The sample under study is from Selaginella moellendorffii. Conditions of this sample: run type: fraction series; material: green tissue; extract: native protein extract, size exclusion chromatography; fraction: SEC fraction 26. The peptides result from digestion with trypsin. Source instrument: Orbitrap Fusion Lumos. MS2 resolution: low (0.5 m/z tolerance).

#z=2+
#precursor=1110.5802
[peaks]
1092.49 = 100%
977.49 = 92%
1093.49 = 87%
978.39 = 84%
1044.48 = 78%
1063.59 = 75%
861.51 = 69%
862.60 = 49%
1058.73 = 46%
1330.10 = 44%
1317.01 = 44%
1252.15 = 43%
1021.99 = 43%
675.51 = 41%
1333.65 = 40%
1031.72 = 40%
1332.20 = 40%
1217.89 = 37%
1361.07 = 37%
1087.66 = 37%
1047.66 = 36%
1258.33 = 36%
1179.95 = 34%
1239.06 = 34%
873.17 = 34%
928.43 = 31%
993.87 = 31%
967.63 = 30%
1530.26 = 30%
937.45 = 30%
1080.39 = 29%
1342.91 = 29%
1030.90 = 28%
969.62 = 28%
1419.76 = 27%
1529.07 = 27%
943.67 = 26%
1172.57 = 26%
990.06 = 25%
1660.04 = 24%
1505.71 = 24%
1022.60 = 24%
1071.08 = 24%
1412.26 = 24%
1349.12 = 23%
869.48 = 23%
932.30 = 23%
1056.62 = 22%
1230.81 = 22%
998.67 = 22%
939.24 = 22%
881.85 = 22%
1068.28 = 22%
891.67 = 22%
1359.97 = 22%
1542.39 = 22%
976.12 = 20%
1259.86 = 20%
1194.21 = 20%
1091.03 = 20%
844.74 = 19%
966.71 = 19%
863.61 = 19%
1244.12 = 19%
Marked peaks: 675.51 -> y6+; 861.51 -> y8+; 862.60 -> y8+ isotope; 891.67 -> b8+; 1087.66 -> y10+; 1330.10 -> y12+; 1342.91 -> b12-NH3+; 1359.97 -> b12+
Rank 1: DTGLEYLVNQLISVITNDGR
Match confidence: 60%